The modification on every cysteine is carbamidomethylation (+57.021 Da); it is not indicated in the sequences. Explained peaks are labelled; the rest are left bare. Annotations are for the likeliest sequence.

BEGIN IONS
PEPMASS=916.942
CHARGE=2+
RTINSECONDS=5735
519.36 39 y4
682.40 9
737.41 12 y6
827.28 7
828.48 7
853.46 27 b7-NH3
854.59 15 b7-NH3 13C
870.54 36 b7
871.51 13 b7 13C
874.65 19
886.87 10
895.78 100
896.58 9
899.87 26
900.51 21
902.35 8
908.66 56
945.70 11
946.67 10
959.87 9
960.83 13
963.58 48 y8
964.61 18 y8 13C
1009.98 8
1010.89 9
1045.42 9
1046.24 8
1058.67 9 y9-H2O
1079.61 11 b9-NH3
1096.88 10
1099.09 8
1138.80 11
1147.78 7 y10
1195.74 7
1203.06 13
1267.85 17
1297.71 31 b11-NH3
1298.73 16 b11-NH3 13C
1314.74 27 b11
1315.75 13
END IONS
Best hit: [Carbamyl]-RWNGEALPESMPQFK
P(correct): 0.30
Also possible: none

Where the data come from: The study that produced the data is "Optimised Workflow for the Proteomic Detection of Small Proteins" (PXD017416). Biological source: Bacillus subtilis subsp. subtilis str. 168. Sample conditions: strain: 168 trp+; material: cells; extract: Lys-C digest; method: LTQ Orbitrap Elite, CID. Dissociation method: CID. The fragment scans are low resolution (about ±0.5 m/z).